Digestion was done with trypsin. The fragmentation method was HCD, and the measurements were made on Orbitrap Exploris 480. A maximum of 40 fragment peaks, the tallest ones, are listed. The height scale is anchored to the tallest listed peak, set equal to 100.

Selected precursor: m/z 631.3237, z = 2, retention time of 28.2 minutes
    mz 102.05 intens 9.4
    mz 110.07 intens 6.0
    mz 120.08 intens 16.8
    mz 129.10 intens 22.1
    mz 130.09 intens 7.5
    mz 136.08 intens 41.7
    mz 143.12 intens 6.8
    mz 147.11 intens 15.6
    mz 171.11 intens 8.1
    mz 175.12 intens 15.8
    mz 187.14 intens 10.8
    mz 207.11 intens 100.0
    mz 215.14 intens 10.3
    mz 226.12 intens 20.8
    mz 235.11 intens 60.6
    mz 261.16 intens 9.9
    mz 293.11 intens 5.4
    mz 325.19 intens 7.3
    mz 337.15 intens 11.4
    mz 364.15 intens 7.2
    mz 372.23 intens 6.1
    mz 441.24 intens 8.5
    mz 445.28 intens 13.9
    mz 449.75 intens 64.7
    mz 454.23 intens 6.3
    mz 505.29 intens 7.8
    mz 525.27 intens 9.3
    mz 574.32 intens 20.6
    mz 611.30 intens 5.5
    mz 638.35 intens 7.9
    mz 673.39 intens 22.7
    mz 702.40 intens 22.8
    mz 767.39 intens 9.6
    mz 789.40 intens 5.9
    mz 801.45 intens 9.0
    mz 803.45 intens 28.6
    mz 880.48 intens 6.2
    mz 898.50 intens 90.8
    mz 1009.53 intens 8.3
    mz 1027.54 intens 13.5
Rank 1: AYEPQVEALNK
Reliability: 0.99
Error: -1.7 ppm; Cleavages seen: 8 of 10
Annotation:
207.11,a2
898.50,y8
449.75,y8^2
235.11,b2
136.08,immonium Y
673.39,y6
129.10,y1-H2O
226.12,int(PQ)
574.32,y5
147.11,y1
445.28,y4
1027.54,y9
261.16,y2
102.05,immonium E
525.27,int(PQVEA)
801.45,y7
441.24,y8-NH3^2
1009.53,y9-H2O
638.35,int(PQVEAL)
130.09,y1-NH3
325.19,int(PQV)
364.15,b3
454.23,int(EPQV)
880.48,y8-H2O
293.11,int(YE)